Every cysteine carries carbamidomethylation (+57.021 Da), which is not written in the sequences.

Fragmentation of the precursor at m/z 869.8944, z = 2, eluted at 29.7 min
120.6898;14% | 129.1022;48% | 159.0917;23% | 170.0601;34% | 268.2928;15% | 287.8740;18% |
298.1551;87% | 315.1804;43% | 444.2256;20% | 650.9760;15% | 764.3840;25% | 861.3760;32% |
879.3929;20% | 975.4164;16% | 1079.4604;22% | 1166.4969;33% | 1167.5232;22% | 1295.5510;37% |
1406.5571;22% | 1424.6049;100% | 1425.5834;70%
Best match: WKEESEADQTASETK
Certainty: 90%
Chemical formula: C72H111N19O31; Calculated monoisotopic mass: 1737.7693 Da; Precursor mass error: +2.8 ppm; Intensity explained: 68%; Bond coverage: 5 of 14; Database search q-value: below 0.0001; Source protein: Permease IIC component (BATR1942_17130, A0ABN3ZFH6); Protein positions: 430-444; Measured neutral mass: 1737.774 Da; Stretches of unproven order: W1-K2, S5-A7, Q9-K15
Labelled peaks: y1-H2O 129.10, imm W 159.09, b2-NH3 298.16, b2 315.18, b3 444.23, y7 764.38, parent-NH3 2+ 861.38, y8 879.39, b8 975.42, y11 1166.50, y12 1295.55, y13 1424.60

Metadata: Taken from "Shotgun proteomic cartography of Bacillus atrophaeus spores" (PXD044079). Sample species: Bacillus atrophaeus ATCC 9372. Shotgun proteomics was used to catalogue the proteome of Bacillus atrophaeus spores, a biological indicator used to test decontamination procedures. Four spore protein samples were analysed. Spore proteins briefly migrated on SDS-PAGE, excised as a single band, trypsin digested, and analysed by LC-MS/MS on a Q Exactive HF. The sample: strain: ATCC 9372; material: spores; extract: SDS-PAGE single band, trypsin digest. Proteins were digested with trypsin. Which instrument? Q Exactive HF.